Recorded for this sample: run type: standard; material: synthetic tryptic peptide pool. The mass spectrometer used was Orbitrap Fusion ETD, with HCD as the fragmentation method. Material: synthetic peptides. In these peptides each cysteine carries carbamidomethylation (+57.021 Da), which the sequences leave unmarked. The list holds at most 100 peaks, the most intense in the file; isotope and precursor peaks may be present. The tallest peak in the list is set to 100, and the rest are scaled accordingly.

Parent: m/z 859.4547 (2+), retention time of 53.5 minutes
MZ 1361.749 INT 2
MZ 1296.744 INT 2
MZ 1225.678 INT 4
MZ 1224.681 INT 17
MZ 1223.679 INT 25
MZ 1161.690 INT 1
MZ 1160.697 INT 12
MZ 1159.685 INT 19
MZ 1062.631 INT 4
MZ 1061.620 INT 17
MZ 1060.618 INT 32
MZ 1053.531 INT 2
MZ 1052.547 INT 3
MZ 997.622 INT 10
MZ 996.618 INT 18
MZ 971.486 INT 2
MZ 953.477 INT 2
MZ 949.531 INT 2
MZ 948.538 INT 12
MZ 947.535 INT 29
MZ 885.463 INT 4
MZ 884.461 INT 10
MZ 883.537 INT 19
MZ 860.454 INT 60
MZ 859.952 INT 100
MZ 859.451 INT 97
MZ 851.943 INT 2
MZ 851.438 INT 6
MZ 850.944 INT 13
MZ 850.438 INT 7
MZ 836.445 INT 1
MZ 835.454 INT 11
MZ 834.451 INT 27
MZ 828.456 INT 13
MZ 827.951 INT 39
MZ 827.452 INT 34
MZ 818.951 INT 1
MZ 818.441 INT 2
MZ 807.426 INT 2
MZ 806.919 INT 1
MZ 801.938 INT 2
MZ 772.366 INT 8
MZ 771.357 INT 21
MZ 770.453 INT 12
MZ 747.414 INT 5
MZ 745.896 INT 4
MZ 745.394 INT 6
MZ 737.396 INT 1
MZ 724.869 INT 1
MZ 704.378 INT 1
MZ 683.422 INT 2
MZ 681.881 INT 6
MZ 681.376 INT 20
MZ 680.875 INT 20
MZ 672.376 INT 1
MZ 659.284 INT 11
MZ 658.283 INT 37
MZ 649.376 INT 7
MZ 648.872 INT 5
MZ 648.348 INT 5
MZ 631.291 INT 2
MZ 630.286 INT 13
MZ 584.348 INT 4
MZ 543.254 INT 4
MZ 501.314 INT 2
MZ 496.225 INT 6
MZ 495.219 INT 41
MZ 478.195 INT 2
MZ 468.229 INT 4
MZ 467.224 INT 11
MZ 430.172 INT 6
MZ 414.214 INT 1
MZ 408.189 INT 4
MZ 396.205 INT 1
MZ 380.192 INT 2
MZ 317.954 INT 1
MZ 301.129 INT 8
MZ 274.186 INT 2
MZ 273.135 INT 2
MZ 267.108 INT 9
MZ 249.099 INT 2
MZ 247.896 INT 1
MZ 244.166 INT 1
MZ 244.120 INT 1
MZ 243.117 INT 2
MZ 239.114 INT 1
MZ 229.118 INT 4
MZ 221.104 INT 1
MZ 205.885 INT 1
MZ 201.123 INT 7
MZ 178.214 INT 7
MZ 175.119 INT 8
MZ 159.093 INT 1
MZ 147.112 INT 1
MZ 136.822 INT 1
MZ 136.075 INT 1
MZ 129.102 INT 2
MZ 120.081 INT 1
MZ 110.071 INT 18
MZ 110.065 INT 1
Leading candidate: DIEHYILSVM(ox)NIVR
Probability: 0.99
Formula: C76H124N20O23S; Calculated monoisotopic mass: 1716.8869 Da; Share of listed intensity explained: 96%; Bond coverage: 12 of 13; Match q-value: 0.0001; Neutral mass: 1716.895 Da; Residues whose order the peaks leave open: N11-I12
Identified fragments: imm H at 110.07 | imm Y at 136.08 | y1 at 175.12 | a2 at 201.12 | b2 at 229.12 | int EH-CO at 239.11 | int EH-H2O at 249.10 | int EH at 267.11 | int HY-CO at 273.14 | y2 at 274.19 | int HY at 301.13 | int IEH at 380.19 | int HYI at 414.21 | int EHY at 430.17 | a4 at 467.22 | a4 isotope at 468.23 | b4 at 495.22 | b4 isotope at 496.23 | y4 at 501.31 | int IEHY at 543.25 | y5-CH4SO at 584.35 | a5 at 630.29 | a5 isotope at 631.29 | y5 at 648.35 | y11-CH4SO 2+ at 648.87 | y11-CH4SO 2+ isotope at 649.38 | b5 at 658.28 | b5 isotope at 659.28 | y11 2+ at 680.88 | y11 2+ isotope at 681.38 | y11 2+ 2nd isotope at 681.88 | y6-CH4SO at 683.42 | y12 2+ at 745.39 | y12 2+ isotope at 745.90 | y6 at 747.41 | y7-CH4SO at 770.45 | b6 at 771.36 | b6 isotope at 772.37 | y13 2+ at 801.94 | parent-CH4SO 2+ at 827.45 | parent-CH4SO 2+ isotope at 827.95 | parent-CH4SO 2+ 2nd isotope at 828.46 | y7 at 834.45 | y7 isotope at 835.45 | y7 2nd isotope at 836.45 | parent-H2O 2+ at 850.44 | parent-NH3 2+ at 850.94 | parent-NH3 2+ isotope at 851.44 | parent-NH3 2+ 2nd isotope at 851.94 | parent 2+ at 859.45 | parent 2+ isotope at 859.95 | parent 2+ 2nd isotope at 860.45 | y8-CH4SO at 883.54 | b7 at 884.46 | b7 isotope at 885.46 | y8 at 947.54 | y8 isotope at 948.54 | y8 2nd isotope at 949.53 | b8-H2O at 953.48 | b8 at 971.49 | y9-CH4SO at 996.62 | y9-CH4SO isotope at 997.62 | b9-H2O at 1052.55 | y9 at 1060.62 | y9 isotope at 1061.62 | y9 2nd isotope at 1062.63 | y10-CH4SO at 1159.69 | y10-CH4SO isotope at 1160.70 | y10-CH4SO 2nd isotope at 1161.69 | y10 at 1223.68 | y10 isotope at 1224.68 | y10 2nd isotope at 1225.68 | y11-CH4SO at 1296.74